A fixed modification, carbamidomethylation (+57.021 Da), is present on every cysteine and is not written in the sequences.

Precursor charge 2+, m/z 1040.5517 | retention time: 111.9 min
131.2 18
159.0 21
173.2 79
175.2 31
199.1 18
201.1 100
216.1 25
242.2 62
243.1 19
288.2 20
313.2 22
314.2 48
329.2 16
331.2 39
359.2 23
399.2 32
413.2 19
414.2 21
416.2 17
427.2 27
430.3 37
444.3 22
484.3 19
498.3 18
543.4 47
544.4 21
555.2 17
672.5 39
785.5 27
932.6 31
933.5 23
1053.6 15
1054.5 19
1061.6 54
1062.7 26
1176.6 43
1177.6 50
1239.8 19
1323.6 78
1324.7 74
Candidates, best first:
1. SLIQSDIFDEFLELAAIR | 99%
PTMs: none; Precursor error: +0.0 ppm; Share of listed intensity explained: 61%; Bonds covered: 13 of 17; Order not shown by the fragments: S1-L2, Q4-I7
Peak annotations: 173.2 -> a2 | 175.2 -> y1 | 201.1 -> b2 | 288.2 -> y2 | 314.2 -> b3 | 359.2 -> y3 | 413.2 -> y4-NH3 | 430.3 -> y4 | 543.4 -> y5 | 544.4 -> y5 isotope | 672.5 -> y6 | 785.5 -> y7 | 932.6 -> y8 | 933.5 -> y8 isotope | 1061.6 -> y9 | 1062.7 -> y9 isotope | 1176.6 -> y10 | 1323.6 -> y11 | 1324.7 -> y11 isotope

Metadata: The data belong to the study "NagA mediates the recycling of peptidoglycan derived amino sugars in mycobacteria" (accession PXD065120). Sample from Mycolicibacterium smegmatis. Experimental condition: material: whole cells; medium: Middlebrook 7H9; time: mid-exponential phase (OD600 0.8); genotype: wild type. Proteolytic enzyme: trypsin. These spectra were measured on Orbitrap Fusion. The fragment scans are low resolution (about ±0.5 m/z).